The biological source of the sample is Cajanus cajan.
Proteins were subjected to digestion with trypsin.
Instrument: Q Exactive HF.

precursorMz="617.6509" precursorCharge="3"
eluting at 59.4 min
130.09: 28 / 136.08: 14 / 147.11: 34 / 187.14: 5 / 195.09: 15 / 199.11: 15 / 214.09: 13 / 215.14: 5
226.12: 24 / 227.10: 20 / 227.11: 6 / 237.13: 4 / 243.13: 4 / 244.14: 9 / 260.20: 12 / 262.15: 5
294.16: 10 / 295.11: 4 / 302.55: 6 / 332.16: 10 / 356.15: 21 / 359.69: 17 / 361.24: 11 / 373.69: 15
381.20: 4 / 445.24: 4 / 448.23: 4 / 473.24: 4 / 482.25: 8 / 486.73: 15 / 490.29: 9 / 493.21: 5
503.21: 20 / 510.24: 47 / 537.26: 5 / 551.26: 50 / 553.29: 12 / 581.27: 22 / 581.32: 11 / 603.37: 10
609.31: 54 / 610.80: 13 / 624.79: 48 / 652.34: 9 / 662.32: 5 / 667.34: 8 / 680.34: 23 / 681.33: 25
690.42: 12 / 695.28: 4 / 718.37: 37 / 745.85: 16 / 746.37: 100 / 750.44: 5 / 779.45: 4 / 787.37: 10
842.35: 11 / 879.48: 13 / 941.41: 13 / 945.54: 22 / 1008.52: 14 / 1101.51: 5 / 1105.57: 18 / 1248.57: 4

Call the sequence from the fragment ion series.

The 3+ precursor at m/z 617.6509 corresponds to a neutral mass of 1849.931 Da.

y ions: C-terminus first, starting mass water plus a proton (19.018):
y1 147.11: +128.09 = K
y2 260.20: +113.09 = L/I
y3 361.24: +101.04 = T
y4 490.29: +129.05 = E
y5 603.37: +113.08 = L/I
y6 750.44: +147.07 = F
y7 879.48: +129.04 = E
y8 1008.52: +129.04 = E
y9 1105.57: +97.05 = P
Intact peptide (MH+) less the final y ion: 745.37 = an unread stretch

Starting from a proton (1.007), the b series reads from the N-terminus:
b2 244.14: +243.13 = possibly D + K, or R + S
b3 381.20: +137.06 = H
b4 510.24: +129.04 = E
b5 609.31: +99.07 = V
b6 746.37: +137.06 = H
b? 1101.51: +355.14 = an unread stretch
b? 1248.57: +147.06 = F

Sequence with mass gaps: (243.13 Da)HEVHPEEFLETLK. Leu and Ile weigh the same, so both are written L.

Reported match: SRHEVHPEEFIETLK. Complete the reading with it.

The gap of 243.13 is SR, calculated 243.133.
Calculated mass 1849.932 Da; observed 1849.931 Da.

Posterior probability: 0.99
Ions assigned: {"y1-17": 130.09, "y1": 147.11, "TL-28 internal": 187.14, "PE-28 internal": 199.11, "TL internal": 215.14, "PE internal": 227.10, "b2-17": 227.11, "y4-17^2": 237.13, "IE internal": 243.13, "b2": 244.14, "y2": 260.20, "PEE internal": 356.15, "y3": 361.24, "b6^2": 373.69, "b3": 381.20, "a4": 482.25, "b8^2": 486.73, "y4": 490.29, "b4-17": 493.21, "PEEF internal": 503.21, "b4": 510.24, "b9^2": 551.26, "y9^2": 553.29, "a5": 581.32, "y5": 603.37, "b5": 609.31, "b10^2": 624.79, "b11^2": 681.33, "a6": 718.37, "b12^2": 745.85, "b6": 746.37, "y6": 750.44, "b13-18^2": 787.37, "y7": 879.48, "y8": 1008.52, "b9": 1101.51, "y9": 1105.57, "b10": 1248.57}
Likely co-fragmented peptide: GHVTADVPQPGTPAYIVK, 3+, precursor 617.33. Ions: b2 195.09, b3 294.16, b6 581.27, b7 680.34, y6 690.42, y9 945.54